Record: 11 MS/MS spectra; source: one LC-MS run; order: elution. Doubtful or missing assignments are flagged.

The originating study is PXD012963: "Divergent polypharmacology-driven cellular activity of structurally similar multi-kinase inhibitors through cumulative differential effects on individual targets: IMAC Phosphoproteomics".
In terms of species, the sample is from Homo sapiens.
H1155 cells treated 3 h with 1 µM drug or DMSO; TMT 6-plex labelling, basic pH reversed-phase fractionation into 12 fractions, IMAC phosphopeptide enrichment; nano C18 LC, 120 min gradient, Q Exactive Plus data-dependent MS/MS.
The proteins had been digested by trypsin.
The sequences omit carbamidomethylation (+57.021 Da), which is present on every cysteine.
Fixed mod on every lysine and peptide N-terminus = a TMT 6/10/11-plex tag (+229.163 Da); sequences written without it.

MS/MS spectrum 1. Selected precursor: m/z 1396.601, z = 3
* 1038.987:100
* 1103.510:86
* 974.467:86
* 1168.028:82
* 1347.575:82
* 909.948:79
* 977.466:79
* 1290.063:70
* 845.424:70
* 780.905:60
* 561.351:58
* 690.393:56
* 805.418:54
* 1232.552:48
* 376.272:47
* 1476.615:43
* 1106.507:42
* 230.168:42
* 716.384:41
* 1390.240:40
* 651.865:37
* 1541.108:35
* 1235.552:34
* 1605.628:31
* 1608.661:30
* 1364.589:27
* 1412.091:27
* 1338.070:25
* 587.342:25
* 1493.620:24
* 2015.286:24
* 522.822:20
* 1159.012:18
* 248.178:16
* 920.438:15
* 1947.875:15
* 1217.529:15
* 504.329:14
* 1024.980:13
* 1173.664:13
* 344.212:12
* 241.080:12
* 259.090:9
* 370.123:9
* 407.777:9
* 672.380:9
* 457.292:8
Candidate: NLKTEEEEEEEEEEEEDDEEEEGDDEGQK with an M+1 precursor [confident, 99%]
Labelled peaks: tag ion = 230.168, internal EE-H2O = 241.080, internal EE = 259.090, b1+ = 344.212, y1+ = 376.272, b3++ = 407.777, b2+ = 457.292, y2+ = 504.329, b5++ = 522.822, y3+ = 561.351, b6++ = 587.342, b7++ = 651.865, y4-H2O+ = 672.380, y4+ = 690.393, b8++ = 716.384, b9++ = 780.905, y5+ = 805.418, b10++ = 845.424, b11++ = 909.948, y6+ = 920.438, b12++ = 974.467, y7+ = 977.466, b13++ = 1038.987, b14++ = 1103.510, y8+ = 1106.507, b15++ = 1168.028, y9-H2O+ = 1217.529, b16++ = 1232.552, y9+ = 1235.552, b17++ = 1290.063, b18++ = 1347.575, y10+ = 1364.589, b19++ = 1412.091, b20++ = 1476.615, y11+ = 1493.620, y12+ = 1608.661

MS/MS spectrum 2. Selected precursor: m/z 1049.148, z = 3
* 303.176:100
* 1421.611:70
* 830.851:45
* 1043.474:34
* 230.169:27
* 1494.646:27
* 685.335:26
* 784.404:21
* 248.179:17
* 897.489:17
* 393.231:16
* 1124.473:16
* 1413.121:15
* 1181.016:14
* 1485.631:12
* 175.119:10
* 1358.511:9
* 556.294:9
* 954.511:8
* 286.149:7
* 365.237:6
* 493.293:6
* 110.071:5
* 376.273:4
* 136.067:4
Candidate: YYEVLGAAATTDYNNNHEGREEDQR with an M+1 precursor [probable, 90%]
Labelled peaks: immonium H = 110.071, y1+ = 175.119, tag ion = 230.169, y2-NH3+ = 286.149, y2+ = 303.176, a1+ = 365.237, b1+ = 393.231, b2+ = 556.294, b3+ = 685.335, b4+ = 784.404, y13++ = 830.851, b5+ = 897.489, b6+ = 954.511, y20++ = 1124.473, y21++ = 1181.016, b23-NH3++ = 1413.121

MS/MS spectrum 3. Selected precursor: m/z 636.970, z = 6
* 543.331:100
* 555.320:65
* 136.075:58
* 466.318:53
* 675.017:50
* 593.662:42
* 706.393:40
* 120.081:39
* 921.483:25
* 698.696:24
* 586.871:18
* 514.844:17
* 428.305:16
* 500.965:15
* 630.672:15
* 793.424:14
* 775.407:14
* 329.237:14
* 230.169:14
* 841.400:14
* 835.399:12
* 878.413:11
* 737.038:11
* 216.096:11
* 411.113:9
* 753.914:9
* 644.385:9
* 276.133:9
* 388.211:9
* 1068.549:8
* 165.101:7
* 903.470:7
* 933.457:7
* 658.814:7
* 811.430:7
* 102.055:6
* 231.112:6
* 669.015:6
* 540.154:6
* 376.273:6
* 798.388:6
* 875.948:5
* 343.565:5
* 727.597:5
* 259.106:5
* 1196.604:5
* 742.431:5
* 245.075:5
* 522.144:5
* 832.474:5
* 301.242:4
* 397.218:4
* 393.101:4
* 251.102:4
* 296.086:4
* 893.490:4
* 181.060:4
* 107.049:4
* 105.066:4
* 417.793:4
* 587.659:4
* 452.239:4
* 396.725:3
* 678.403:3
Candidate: VVDYSQFQES(+79.97)DDADEDYGRDSGPPTKK with an M+1 precursor [probable, 95%]
Labelled peaks: immonium E = 102.055, immonium F = 120.081, immonium Y = 136.075, internal SQ = 216.096, tag ion = 230.169, internal DE = 245.075, internal YS = 251.102, internal QF = 276.133, a1+ = 301.242, b1+ = 329.237, y5+++ = 343.565, y1+ = 376.273, y3++ = 417.793, b2+ = 428.305, y4++ = 466.318, y10+++ = 500.965, y5++ = 514.844, b3+ = 543.331, y11+++ = 555.320, y7++ = 586.871, y12+++ = 593.662, y8++ = 644.385, y14+++ = 675.017, a4+ = 678.403, y15+++ = 698.696, b4+ = 706.393, y16+++ = 737.038, y10-NH3++ = 742.431, b5-H2O+ = 775.407, b5+ = 793.424, y11++ = 832.474, a6+ = 893.490, b6-H2O+ = 903.470, b6+ = 921.483, b7+ = 1068.549, b8+ = 1196.604

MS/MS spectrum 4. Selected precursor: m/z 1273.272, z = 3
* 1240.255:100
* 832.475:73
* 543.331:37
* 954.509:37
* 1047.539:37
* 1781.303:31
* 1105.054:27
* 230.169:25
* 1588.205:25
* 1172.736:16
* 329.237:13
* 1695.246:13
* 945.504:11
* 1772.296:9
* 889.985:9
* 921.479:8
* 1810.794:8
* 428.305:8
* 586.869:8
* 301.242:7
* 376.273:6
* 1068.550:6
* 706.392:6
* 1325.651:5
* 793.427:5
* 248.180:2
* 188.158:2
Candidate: VVDYSQFQES(+79.97)DDADEDYGRDSGPPTKK with an M+2 precursor [confident, 99%]
Labelled peaks: tag ion = 230.169, a1+ = 301.242, b1+ = 329.237, y1+ = 376.273, b2+ = 428.305, b3+ = 543.331, y7++ = 586.869, b4+ = 706.392, b5+ = 793.427, y11++ = 832.475, y12++ = 889.985, b6+ = 921.479, y13-H2O++ = 945.504, y13++ = 954.509, y15++ = 1047.539, b7+ = 1068.550, y16++ = 1105.054, y7+ = 1172.736, b9+ = 1325.651, b14-H3PO4+ = 1810.794

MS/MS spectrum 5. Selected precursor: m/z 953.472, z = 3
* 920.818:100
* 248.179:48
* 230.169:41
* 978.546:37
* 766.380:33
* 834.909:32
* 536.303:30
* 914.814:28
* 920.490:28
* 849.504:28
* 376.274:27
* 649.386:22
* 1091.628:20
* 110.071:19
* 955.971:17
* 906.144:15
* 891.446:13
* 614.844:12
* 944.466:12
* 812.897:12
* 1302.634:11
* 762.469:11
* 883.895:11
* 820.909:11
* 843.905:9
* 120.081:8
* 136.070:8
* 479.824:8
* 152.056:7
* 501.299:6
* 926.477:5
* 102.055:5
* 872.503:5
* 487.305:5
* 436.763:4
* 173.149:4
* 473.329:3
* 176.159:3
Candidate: KTS(+79.97)DANETEDHLESLICK with an M+1 precursor [likely, 65%]; alternatively KT(+79.97)SDANETEDHLESLICK with an M+1 precursor [unlikely, 35%]
Same sequence; the site is what is uncertain.
Labelled peaks, assuming the first: immonium E = 102.055, immonium H = 110.071, tag ion = 230.169, y1+ = 376.274, b4-H3PO4++ = 436.763, y2+ = 536.303, y8++ = 614.844, y3+ = 649.386, y4+ = 762.469, b10-H3PO4++ = 766.380, b11-H3PO4++ = 834.909, y5+ = 849.504, b11++ = 883.895, b12-H3PO4++ = 891.446, precursor-H3PO4+++ = 920.490, precursor-H3PO4+++ M+1 = 920.818, y14++ = 944.466, b13-H3PO4++ = 955.971, y6+ = 978.546, y7+ = 1091.628

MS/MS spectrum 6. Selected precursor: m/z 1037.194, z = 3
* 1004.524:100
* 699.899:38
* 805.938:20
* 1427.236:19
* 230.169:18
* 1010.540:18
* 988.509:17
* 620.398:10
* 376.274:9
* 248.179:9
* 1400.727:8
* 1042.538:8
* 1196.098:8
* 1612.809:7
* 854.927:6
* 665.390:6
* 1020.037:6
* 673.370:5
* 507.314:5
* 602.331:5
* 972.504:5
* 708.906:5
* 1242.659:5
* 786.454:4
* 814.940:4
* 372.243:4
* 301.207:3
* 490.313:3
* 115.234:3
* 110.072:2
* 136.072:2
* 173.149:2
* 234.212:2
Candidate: AATEALGEKS(+79.97)PDSATVSGYDIMK with an M+1 precursor [confident, 99%]
Labelled peaks: tag ion = 230.169, b1+ = 301.207, b2+ = 372.243, y1+ = 376.274, y2+ = 507.314, b4+ = 602.331, y3+ = 620.398, b9++ = 665.390, b5+ = 673.370, b10-H3PO4++ = 699.899, b6+ = 786.454, b12-H3PO4++ = 805.938, b12++ = 854.927, y15-H3PO4++ = 1020.037, y7+ = 1042.538, b20-H3PO4++ = 1196.098, y9+ = 1242.659, y11+ = 1400.727, y13+ = 1612.809

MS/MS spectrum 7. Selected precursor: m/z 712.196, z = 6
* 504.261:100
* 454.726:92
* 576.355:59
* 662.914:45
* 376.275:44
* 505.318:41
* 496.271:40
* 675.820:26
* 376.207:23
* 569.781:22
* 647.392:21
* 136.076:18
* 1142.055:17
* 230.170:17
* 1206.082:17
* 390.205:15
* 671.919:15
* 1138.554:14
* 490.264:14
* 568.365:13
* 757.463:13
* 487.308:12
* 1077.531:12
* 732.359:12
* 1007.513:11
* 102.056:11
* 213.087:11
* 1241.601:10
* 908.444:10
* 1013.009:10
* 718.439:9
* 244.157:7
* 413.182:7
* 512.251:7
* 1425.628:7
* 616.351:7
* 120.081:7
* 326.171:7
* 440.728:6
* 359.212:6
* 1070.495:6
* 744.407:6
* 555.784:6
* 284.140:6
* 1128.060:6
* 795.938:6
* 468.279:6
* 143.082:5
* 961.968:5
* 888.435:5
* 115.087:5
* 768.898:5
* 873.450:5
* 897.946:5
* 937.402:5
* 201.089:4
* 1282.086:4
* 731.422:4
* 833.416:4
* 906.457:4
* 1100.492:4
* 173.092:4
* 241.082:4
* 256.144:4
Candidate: EHPWEVMPDLYFYRDPEEIEKEEQAAAEK with an M+2 precursor [confident, 99%]
Labelled peaks: immonium E = 102.056, internal AA-CO = 115.087, immonium F = 120.081, immonium Y = 136.076, internal AA = 143.082, internal AE-CO = 173.092, internal AE = 201.089, internal PD = 213.087, tag ion = 230.170, y2-H2O++ = 244.157, internal PW-CO = 256.144, internal PW = 284.140, internal PDL = 326.171, b1+ = 359.212, y1+ = 376.275, b4++ = 390.205, internal PWE = 413.182, b5++ = 454.726, a2+ = 468.279, y2-H2O+ = 487.308, b2+ = 496.271, b6++ = 504.261, y2+ = 505.318, internal PWEV = 512.251, b7++ = 569.781, y3+ = 576.355, internal EKE = 616.351, y4+ = 647.392, b9++ = 675.820, y9++ = 731.422, b10++ = 732.359, internal KEEQ = 744.407, y10++ = 795.938, b5+ = 908.444, b6+ = 1007.513, b7+ = 1138.554, b18++ = 1282.086

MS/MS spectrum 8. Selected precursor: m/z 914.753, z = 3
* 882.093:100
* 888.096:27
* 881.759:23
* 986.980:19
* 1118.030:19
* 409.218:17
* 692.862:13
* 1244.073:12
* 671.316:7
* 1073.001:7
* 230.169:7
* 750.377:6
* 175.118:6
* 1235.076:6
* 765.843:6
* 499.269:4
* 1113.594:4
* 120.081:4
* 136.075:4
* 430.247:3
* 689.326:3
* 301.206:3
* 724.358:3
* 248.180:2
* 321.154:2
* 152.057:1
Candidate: AES(+79.97)GDSLGSEDRDLLYSIDAYR with an M+1 precursor [probable, 90%]
Labelled peaks: immonium Y = 136.075, y1+ = 175.118, tag ion = 230.169, b1+ = 301.206, y2-NH3+ = 321.154, y3+ = 409.218, b2+ = 430.247, b3-H3PO4+ = 499.269, b5-H3PO4+ = 671.316, y11++ = 692.862, y6+ = 724.358, y12++ = 750.377, b13-H3PO4++ = 765.843, precursor-H3PO4+++ = 881.759, precursor-H3PO4+++ M+1 = 882.093, y17++ = 986.980, y19++ = 1073.001, y9+ = 1113.594, b19-H3PO4++ = 1118.030, b21-H3PO4++ = 1235.076

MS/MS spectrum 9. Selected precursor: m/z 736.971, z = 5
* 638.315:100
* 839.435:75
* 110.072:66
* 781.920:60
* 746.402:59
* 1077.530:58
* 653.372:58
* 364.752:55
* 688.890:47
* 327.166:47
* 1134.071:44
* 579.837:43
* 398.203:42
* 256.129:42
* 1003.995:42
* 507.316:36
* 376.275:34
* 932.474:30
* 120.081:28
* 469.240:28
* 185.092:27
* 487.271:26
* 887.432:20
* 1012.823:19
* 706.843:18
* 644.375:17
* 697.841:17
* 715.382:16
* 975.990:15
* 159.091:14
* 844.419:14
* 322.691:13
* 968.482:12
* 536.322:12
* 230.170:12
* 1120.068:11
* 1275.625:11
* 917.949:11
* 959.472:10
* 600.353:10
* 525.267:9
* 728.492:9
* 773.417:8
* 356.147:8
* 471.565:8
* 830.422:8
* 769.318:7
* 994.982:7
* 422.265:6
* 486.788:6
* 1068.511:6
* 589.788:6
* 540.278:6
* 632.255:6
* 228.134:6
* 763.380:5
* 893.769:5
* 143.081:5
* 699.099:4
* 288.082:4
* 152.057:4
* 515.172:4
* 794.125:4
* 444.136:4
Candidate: AADLN(+0.98)GDLTATREEFTAFLHPEEFEHMK with an M+2 precursor [probable, 90%]
Labelled peaks: immonium H = 110.072, immonium F = 120.081, tag ion = 230.170, internal N(+0.98)GD = 288.082, y3++ = 322.691, internal PEE = 356.147, y1+ = 376.275, y9+++ = 471.565, b3+ = 487.271, y2+ = 507.316, y6++ = 525.267, y7++ = 589.788, b4+ = 600.353, internal PEEFE = 632.255, y8++ = 638.315, y3+ = 644.375, y9-H2O++ = 697.841, y9++ = 706.843, b5+ = 715.382, y10++ = 763.380, internal PEEFEH = 769.318, y4+ = 773.417, b14++ = 844.419, b7+ = 887.432, y20+++ = 893.769, b15++ = 917.949, b16-H2O++ = 959.472, b16++ = 968.482, b17-H2O++ = 994.982, b17++ = 1003.995, b18++ = 1077.530, b19++ = 1134.071, y8+ = 1275.625

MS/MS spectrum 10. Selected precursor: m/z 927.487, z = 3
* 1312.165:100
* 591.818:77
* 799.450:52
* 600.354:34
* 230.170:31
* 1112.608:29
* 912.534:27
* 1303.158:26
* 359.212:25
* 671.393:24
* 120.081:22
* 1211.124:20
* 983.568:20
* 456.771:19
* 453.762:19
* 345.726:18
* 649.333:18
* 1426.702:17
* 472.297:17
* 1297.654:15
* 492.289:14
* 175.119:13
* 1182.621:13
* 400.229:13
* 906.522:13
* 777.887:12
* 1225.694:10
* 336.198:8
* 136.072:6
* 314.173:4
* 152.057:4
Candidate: ELQAQIAELQEDFESEKASR with an M+1 precursor [confident, 98%]
Labelled peaks: immonium F = 120.081, y1+ = 175.119, tag ion = 230.170, y4++ = 345.726, b1+ = 359.212, y6++ = 453.762, b2+ = 472.297, y8++ = 591.818, b3+ = 600.354, y9++ = 649.333, b4+ = 671.393, y11++ = 777.887, b5+ = 799.450, y6+ = 906.522, b6+ = 912.534, b7+ = 983.568, b8+ = 1112.608, y8+ = 1182.621, y19++ = 1211.124, b9+ = 1225.694, y9+ = 1297.654, b19++ = 1303.158, y10+ = 1426.702

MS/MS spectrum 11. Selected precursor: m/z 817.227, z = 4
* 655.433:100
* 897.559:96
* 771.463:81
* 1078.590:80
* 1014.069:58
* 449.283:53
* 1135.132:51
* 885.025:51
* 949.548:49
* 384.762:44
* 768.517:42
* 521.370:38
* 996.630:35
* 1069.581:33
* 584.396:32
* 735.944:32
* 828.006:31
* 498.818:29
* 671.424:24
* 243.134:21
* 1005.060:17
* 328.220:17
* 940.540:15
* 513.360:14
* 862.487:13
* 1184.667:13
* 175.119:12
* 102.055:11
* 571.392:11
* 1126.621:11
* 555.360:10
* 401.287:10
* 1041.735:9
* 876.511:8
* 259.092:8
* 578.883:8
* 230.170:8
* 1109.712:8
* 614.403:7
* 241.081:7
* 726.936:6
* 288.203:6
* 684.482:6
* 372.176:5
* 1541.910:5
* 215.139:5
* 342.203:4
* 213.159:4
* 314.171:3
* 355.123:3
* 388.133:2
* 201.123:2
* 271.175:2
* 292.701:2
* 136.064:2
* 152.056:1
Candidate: VAIAALEVLEEENLAENADKLGIILR with an M+1 precursor [confident, 99%]
Labelled peaks: immonium E = 102.055, y1+ = 175.119, internal VL = 213.159, internal LE-CO = 215.139, tag ion = 230.170, internal EE-H2O = 241.081, internal LE = 243.134, internal EE = 259.092, y2-NH3+ = 271.175, y2+ = 288.203, internal ALE = 314.171, internal LEV = 342.203, internal LEE = 372.176, internal EEE = 388.133, y3+ = 401.287, b3+ = 513.360, y7++ = 521.370, y5+ = 571.392, y8++ = 578.883, b4+ = 584.396, y9++ = 614.403, b5+ = 655.433, y10++ = 671.424, y6+ = 684.482, y11-H2O++ = 726.936, y11++ = 735.944, b6+ = 768.517, y12++ = 771.463, y13++ = 828.006, y14-NH3++ = 876.511, y14++ = 885.025, b7+ = 897.559, y15-H2O++ = 940.540, y15++ = 949.548, b8+ = 996.630, y16-H2O++ = 1005.060, y16++ = 1014.069, y7+ = 1041.735, y17-H2O++ = 1069.581, y17++ = 1078.590, b9+ = 1109.712, y18-NH3++ = 1126.621, y18++ = 1135.132, y19++ = 1184.667, y12+ = 1541.910